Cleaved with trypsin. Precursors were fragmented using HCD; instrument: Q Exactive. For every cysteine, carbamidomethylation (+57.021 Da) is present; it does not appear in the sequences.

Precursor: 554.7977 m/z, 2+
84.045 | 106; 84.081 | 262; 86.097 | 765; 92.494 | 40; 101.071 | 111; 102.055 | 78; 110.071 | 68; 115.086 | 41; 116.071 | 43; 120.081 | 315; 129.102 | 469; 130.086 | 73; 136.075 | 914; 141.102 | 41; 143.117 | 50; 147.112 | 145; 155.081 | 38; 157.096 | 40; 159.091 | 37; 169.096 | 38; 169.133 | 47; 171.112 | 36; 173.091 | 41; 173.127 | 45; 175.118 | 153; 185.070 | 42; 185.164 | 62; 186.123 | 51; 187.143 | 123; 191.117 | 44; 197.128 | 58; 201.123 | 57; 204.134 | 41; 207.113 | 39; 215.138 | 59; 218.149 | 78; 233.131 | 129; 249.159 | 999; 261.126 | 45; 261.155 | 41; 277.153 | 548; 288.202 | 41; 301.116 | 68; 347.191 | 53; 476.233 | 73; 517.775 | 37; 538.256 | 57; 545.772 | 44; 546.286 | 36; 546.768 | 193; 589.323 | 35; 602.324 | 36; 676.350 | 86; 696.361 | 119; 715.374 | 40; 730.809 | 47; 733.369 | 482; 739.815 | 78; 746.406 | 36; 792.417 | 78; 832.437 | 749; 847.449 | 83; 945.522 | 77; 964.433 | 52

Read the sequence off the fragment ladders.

With a charge of 2+, the precursor at m/z 554.7977 amounts to 1107.581 Da as a neutral molecule.

In the y series, reading runs from the C-terminus and begins at water plus a proton (19.018):
y1 147.112: +128.094 = K
y2 218.149: +71.037 = A
y3 347.191: +129.042 = E
y4 476.233: +129.042 = E
y5 589.323: +113.090 = L/I
y6 676.350: +87.027 = S
y7 733.369: +57.019 = G
y8 832.437: +99.068 = V
y9 945.522: +113.085 = L/I
Going from the last y ion to the whole peptide (MH+): 163.07 = Y

Peptide match YLVGSIEEAK; calc. mass 1107.581 Da. The mass differences alone cannot distinguish L from I.

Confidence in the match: high
Fragment annotation: 147.112: y1 | 218.149: y2 | 347.191: y3 | 476.233: y4 | 589.323: y5 | 676.350: y6 | 733.369: y7 | 832.437: y8 | 945.522: y9 | 277.153: b2 | 129.102: y1-H2O | 130.086: y1-NH3 | 201.123: y2-NH3 | 249.159: a2 | 546.286: precursor-NH3++ | 157.096: internal VG | 84.045: Imm-E-H2O | 84.081: Imm-K-NH3 | 86.097: Imm-L/I | 102.055: Imm-E | 136.075: Imm-Y